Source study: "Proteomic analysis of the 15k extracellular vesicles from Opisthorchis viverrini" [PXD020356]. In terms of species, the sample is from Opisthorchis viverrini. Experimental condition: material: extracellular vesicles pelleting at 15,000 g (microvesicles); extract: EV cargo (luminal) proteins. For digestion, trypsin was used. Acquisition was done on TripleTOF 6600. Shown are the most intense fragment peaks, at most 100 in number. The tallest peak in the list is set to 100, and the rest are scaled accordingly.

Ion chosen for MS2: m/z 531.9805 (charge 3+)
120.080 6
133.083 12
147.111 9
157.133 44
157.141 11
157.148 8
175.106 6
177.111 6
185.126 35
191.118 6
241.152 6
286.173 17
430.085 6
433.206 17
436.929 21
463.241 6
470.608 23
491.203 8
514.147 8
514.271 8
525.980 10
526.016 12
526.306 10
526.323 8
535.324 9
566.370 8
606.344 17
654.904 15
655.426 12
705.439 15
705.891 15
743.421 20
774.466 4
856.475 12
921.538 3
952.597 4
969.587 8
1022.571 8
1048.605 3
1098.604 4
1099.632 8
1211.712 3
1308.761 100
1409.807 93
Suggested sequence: AITPLELLHAFQLK, 99%
Modified residues: none; Molecular formula: C76H124N18O19; Mass error: -5.9 ppm; Explained intensity: 59%; Observed mass: 1592.920 Da
Annotated peaks:
mz,ion
1308.761,y11
1409.807,y12
157.133,a2
185.126,b2
470.608,y12(3+)
743.421,y6
286.173,b3
526.306,prec-NH3(3+)
525.980,prec-H2O(3+)
535.324,y4
147.111,y1
969.587,y8
120.080,immonium F
1098.604,y9
1211.712,y10